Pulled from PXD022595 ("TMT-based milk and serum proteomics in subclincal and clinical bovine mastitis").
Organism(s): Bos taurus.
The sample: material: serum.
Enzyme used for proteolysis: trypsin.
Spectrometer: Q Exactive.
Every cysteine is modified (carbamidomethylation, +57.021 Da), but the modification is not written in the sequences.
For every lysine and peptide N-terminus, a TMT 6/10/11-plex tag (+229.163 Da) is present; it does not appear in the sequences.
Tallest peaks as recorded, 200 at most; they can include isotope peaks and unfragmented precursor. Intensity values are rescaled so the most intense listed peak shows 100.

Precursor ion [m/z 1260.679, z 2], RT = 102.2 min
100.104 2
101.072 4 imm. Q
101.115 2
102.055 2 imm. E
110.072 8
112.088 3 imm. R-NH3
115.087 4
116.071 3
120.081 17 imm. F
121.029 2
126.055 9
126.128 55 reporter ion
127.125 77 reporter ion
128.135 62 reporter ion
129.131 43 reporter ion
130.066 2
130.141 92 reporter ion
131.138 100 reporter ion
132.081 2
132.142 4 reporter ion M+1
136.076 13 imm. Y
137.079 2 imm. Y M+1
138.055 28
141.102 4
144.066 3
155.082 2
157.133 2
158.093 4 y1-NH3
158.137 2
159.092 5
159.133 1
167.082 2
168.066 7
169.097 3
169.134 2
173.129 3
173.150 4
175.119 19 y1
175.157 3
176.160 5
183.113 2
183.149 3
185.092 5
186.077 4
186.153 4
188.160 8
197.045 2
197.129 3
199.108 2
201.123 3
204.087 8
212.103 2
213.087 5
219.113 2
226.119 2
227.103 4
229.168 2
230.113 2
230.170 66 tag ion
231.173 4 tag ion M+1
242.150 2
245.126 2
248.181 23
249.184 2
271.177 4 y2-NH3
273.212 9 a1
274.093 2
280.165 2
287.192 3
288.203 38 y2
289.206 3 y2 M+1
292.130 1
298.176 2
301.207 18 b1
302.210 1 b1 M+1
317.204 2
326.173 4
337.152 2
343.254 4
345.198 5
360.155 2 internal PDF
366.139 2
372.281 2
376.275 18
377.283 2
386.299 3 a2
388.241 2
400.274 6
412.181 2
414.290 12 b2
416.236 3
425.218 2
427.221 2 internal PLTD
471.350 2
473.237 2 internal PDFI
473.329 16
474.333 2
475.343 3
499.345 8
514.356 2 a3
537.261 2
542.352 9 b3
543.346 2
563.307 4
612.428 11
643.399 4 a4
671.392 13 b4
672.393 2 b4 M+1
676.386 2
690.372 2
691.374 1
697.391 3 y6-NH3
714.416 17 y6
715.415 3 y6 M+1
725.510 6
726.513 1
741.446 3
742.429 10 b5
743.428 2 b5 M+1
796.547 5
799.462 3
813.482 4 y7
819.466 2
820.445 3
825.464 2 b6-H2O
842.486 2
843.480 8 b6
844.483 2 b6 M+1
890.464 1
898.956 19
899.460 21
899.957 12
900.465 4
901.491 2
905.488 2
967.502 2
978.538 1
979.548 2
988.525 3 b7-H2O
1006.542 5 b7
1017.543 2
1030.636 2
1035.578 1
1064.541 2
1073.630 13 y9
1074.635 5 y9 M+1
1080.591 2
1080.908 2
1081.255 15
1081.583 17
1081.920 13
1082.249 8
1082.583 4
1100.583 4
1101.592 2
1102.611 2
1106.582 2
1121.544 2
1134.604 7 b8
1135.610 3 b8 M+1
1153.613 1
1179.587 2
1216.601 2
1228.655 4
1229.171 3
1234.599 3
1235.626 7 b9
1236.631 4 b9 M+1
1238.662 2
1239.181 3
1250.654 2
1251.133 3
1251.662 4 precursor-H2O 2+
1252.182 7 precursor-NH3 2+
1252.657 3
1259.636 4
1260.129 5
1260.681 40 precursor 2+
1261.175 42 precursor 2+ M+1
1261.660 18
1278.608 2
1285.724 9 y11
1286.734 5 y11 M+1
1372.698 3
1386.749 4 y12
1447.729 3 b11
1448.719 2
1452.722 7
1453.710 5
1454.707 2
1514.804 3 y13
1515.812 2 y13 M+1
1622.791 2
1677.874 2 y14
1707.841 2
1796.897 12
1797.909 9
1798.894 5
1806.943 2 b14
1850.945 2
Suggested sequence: ALQEATYQTPDFIVPLTDLR
Est. probability: 99%
Elemental formula: C112[13C]4H183N26[15N]O35
Explained intensity: 60%
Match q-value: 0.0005
Protein match: Apolipoprotein B (APOB, E1BNR0)
Protein positions: 2597-2616
Taxon: Bos taurus